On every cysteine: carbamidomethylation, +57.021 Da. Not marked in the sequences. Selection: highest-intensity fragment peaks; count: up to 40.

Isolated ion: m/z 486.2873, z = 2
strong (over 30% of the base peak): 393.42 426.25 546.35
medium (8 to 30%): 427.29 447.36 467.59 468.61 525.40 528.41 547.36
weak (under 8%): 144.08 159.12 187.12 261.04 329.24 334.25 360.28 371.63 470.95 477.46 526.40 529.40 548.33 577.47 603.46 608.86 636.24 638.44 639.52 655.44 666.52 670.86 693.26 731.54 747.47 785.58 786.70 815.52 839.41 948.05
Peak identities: 329.24 [y3], 426.25 [y4], 525.40 [y5], 638.44 [y6], 785.58 [y7], 393.42 [y7²⁺], 334.25 [b3], 447.36 [b4], 546.35 [b5], 528.41 [b5-H2O], 477.46 [p-H2O²⁺], 427.29 [y4+i], 526.40 [y5+i], 547.36 [b5+i], 639.52 [y6+i], 786.70 [y7+i]
Top candidate: SVFLVPPGR
Posterior probability: 99%
Modified residues: none
Molecular formula: C46H74N12O11
Precursor mass error: +0.0 ppm
Intensity explained: 83%
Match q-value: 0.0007

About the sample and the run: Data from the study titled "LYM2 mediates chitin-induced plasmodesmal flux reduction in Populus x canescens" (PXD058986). Species: Populus tremula x Populus alba. The study asks whether poplar LYM2 paralogs and PcLYM2-2 splice variants are made as proteins and bind chitin. Leaf protein extracts of soil-grown grey poplar were enriched on chitin magnetic beads, and the pull-downs were separated by SDS-PAGE, digested in-gel and analysed by LC-MS/MS; there is no control group. Sample conditions: strain: INRA 717-1B4; material: leaf; extract: chitin bead affinity pull-down, SDS-PAGE gel slice in-gel tryptic digest. The proteins had been digested by trypsin. MS/MS acquired on LTQ Orbitrap Velos. Expect fragment mass errors of up to 0.5 m/z.